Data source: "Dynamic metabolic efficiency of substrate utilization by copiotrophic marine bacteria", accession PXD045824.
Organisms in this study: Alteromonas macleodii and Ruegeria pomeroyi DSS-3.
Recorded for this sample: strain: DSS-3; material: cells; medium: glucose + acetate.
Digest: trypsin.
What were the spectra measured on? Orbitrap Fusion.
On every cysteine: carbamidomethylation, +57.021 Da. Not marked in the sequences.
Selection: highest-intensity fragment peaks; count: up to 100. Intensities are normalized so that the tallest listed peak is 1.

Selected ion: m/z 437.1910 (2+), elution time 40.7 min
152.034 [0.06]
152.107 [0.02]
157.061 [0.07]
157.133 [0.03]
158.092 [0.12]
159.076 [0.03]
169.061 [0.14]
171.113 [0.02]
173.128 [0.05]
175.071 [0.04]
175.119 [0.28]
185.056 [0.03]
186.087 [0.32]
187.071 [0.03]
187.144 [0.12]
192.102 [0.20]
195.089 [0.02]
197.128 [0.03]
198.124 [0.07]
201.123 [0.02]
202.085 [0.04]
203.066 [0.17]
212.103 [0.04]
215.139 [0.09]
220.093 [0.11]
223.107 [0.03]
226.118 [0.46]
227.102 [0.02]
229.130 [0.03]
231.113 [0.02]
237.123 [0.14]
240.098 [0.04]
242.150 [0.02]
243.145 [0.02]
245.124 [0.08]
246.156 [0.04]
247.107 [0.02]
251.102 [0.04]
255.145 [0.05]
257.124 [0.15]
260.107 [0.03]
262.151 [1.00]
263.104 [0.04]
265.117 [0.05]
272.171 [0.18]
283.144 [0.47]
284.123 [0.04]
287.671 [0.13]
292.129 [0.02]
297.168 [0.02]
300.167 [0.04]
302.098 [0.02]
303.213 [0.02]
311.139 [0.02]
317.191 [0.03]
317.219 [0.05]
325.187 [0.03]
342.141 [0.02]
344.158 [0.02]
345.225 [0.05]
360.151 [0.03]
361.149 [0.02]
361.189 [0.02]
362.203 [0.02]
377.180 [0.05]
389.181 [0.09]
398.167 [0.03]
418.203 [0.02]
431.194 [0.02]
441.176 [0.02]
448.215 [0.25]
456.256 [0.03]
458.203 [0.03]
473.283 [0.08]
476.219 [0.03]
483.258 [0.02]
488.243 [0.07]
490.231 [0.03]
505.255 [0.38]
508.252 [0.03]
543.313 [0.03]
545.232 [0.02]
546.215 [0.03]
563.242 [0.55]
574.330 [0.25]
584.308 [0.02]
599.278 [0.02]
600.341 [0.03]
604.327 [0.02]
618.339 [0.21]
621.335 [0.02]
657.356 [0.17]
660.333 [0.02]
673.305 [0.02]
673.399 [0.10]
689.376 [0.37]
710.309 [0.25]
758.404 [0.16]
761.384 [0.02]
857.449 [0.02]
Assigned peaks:
175.119 y1 +R
262.151 y2 +S
377.180 y3 +D
448.215 y4 +A
563.242 y5 +D
710.309 y6 +F
311.139 b2 +YF
158.092 y1-NH3
245.124 y2-NH3
360.151 y3-NH3
545.232 y5-H2O
546.215 y5-NH3
283.144 a2
398.167 a3
302.098 internal-DAD
Sequence: YFDADSR
Confidence: confident
Runners-up: nothing close
Mods: none
Calculated monoisotopic mass: 872.3664 Da
Share of listed intensity explained: 35%
Cleavages seen: 6 of 6
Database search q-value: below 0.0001
From protein: Aromatic amino acid aminotransferase (tyrB, Q5LM44)
Residues whose order the peaks leave open: none